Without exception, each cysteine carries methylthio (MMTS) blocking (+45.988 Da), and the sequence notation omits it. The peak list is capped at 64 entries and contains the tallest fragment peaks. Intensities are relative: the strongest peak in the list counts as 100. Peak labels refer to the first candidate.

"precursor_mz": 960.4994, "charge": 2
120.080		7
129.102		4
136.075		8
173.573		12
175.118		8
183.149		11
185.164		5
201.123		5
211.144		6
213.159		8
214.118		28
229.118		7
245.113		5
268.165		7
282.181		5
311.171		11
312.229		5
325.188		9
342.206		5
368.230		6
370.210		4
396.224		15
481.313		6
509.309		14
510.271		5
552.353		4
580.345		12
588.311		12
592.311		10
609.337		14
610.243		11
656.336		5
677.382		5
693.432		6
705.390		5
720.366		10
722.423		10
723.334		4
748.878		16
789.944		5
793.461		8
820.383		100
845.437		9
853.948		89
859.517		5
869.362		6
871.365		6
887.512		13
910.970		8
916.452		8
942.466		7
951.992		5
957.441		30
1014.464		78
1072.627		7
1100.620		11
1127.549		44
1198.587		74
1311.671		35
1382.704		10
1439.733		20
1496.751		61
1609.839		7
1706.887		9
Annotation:
175.118 → y1
610.243 → y6
723.334 → y7
820.383 → y8
957.441 → y9
1014.464 → y10
1127.549 → y11
1198.587 → y12
1311.671 → y13
656.336 → y13^2
1382.704 → y14
1439.733 → y15
720.366 → y15^2
1496.751 → y16
748.878 → y16^2
1609.839 → y17
1706.887 → y18
853.948 → y18^2
910.970 → y19^2
214.118 → b2
311.171 → b3
609.337 → b7
722.423 → b8
793.461 → b9
1100.620 → b12
845.437 → y18-NH3^2
592.311 → b7-NH3
705.390 → b8-NH3
1072.627 → a12
951.992 → precursor-NH3^2
183.149 → int. PL-CO
211.144 → int. PL
268.165 → int. PLG
325.188 → int. NPL
396.224 → int. PLGGA
509.309 → int. PLGGAI
Peptide: VNPLGGAIALGHPLGCTGAR (very high, 99%)
PTMs: only the fixed ones
Molecular formula: C82H138N26O23S2
Theoretical neutral mass: 1918.9870 Da
Intensity explained: 81%
Backbone bonds with an ion: 15 of 19
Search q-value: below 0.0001
Precursor neutral mass: 1918.984 Da

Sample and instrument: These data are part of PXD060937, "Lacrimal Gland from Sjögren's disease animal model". Sample species: Mus musculus. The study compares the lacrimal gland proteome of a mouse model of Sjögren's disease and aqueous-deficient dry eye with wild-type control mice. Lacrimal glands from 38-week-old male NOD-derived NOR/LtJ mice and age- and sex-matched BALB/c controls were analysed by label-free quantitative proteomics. The sample: material: lacrimal gland; strain: BALB/c; health: healthy control; time: 38 weeks of age; extract: urea lysate, S-Trap tryptic digest. Digest: trypsin. Fragmentation: HCD; instrument: Orbitrap Fusion ETD.